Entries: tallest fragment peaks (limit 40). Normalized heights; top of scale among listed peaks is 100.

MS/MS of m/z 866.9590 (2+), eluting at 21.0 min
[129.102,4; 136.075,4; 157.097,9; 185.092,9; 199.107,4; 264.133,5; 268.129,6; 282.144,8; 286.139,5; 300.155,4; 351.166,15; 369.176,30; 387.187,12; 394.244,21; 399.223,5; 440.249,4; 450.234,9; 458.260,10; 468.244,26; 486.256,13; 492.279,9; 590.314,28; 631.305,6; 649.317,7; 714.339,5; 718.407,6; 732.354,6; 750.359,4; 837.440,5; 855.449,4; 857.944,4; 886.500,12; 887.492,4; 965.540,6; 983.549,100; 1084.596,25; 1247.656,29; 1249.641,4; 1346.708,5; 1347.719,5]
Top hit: SPTTVYTPPAKPSSTAK
Confidence in the match: almost certain
Chemical formula: C77H125N19O26; Calculated monoisotopic mass: 1731.9043 Da; Error: -0.5 ppm; Matched intensity: 86%; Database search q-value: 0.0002; Measured neutral mass: 1731.903 Da; Residues whose order the peaks leave open: S1-P2, P9-A10, P12-K17
Peak annotations: 590.31: y6 | 718.41: y7 +K | 886.50: y9 +PA | 983.55: y10 +P | 492.28: y10^2 | 1084.60: y11 +T | 1247.66: y12 +Y | 185.09: b2 +SP | 286.14: b3 +T | 387.19: b4 +T | 486.26: b5 +V | 649.32: b6 +Y | 750.36: b7 +T | 129.10: y1-H2O | 965.54: y10-H2O | 268.13: b3-H2O | 369.18: b4-H2O | 468.24: b5-H2O | 631.31: b6-H2O | 732.35: b7-H2O | 157.10: a2 | 458.26: a5 | 857.94: parent-H2O^2 | 199.11: internal PT | 282.14: internal PTT-H2O | 300.16: internal PTT | 394.24: internal PPAK | 399.22: internal PTTV | 136.08: imm. Y

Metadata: The enzyme used for digestion was trypsin. The instrument used was Q Exactive HF.